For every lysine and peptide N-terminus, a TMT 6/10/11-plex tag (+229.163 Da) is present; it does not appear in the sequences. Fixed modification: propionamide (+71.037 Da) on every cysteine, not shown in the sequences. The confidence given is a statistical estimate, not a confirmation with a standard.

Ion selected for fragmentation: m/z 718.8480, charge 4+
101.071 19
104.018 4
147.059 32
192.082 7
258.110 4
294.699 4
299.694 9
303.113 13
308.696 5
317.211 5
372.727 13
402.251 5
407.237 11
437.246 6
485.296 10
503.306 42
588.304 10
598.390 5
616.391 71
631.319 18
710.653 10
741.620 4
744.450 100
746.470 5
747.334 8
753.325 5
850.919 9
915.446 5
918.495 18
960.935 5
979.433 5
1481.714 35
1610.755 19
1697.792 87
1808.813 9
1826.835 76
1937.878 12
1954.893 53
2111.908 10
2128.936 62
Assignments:
631.319: y9++
1481.714: y11+ +GY
1610.755: y12+ +E
1697.792: y13+ +S
1826.835: y14+ +E
1954.893: y15+ +Q
2128.936: y16+ +C
503.306: b3+ +TAT
616.391: b4+ +L
744.450: b5+ +Q
918.495: b6+ +C
1808.813: y14-H2O+
1937.878: y15-NH3+
2111.908: y16-NH3+
485.296: b3-H2O+
258.110: int. QE
303.113: int. QC
101.071: immonium Q
Sequences that fit:
1. TATLQCQESEGYPRPHYSWYR 0.99
Theoretical neutral mass: 2871.3602 Da
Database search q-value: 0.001
From protein: Junctional adhesion molecule C (Jam3, Q9D8B7)
Protein's organism: Mus musculus
Order not fixed by the main ion series: T1-T3, G11-Y12, P13-R21

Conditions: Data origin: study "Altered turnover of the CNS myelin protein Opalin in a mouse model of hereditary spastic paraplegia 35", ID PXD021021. The sample was sourced from Mus musculus. The study asks how loss of fatty acid 2-hydroxylase (FA2H), the cause of spastic paraplegia 35, changes the protein make-up of central nervous system myelin. Brain myelin from wild-type and FA2H knockout mice aged 6, 13 and 17 months was compared by TMT-labelled quantitative proteomics. Sample details: material: brain myelin; mixed conditions: wild type and FA2H knockout at 6, 13 and 17 months. Enzyme used for proteolysis: trypsin. Run on LTQ Orbitrap Velos. The software merged each recognised isotope cluster into one peak at charge 1.